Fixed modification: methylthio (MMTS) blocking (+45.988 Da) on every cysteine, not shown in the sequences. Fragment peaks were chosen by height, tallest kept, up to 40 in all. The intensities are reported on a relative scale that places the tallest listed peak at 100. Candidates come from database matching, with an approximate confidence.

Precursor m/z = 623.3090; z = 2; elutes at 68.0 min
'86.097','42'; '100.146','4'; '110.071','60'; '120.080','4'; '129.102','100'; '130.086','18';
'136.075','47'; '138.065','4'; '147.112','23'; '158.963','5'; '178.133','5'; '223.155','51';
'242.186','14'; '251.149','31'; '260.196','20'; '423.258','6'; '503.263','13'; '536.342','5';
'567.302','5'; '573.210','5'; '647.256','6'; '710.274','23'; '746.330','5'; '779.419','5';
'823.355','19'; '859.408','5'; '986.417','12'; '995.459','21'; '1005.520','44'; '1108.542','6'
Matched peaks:
m/z 147.112: y1 +K
m/z 260.196: y2 +L
m/z 423.258: y3 +Y
m/z 536.342: y4 +L
m/z 995.459: y8
m/z 1108.542: y9 +I
m/z 251.149: b2 +HI
m/z 710.274: b6
m/z 823.355: b7 +L
m/z 986.417: b8 +Y
m/z 129.102: y1-18
m/z 130.086: y1-17
m/z 242.186: y2-18
m/z 223.155: a2
m/z 86.097: immonium L/I
m/z 110.071: immonium H
m/z 136.075: immonium Y
Hits:
#1 HIDNDDLYLK [0.99]
Calculated monoisotopic mass: 1244.6037 Da; Share of listed intensity explained: 82%; Backbone bonds with an ion: 6 of 9; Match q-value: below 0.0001; Source protein: Cargo-transport protein YPP1 (YPP1, P46951); Taxon: Saccharomyces cerevisiae; Measured neutral mass: 1244.603 Da; Order not shown by the fragments: D3-D6

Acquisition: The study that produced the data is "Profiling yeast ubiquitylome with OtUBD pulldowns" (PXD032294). The sample derives from Saccharomyces cerevisiae. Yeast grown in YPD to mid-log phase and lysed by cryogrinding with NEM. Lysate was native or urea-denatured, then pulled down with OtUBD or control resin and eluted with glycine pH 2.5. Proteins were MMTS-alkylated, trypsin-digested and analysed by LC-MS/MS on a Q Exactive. Sample details: material: whole cell lysate, affinity pulldown eluate; medium: YPD; time: mid-exponential phase. Digest: trypsin. Tandem mass spectra were obtained on Q Exactive.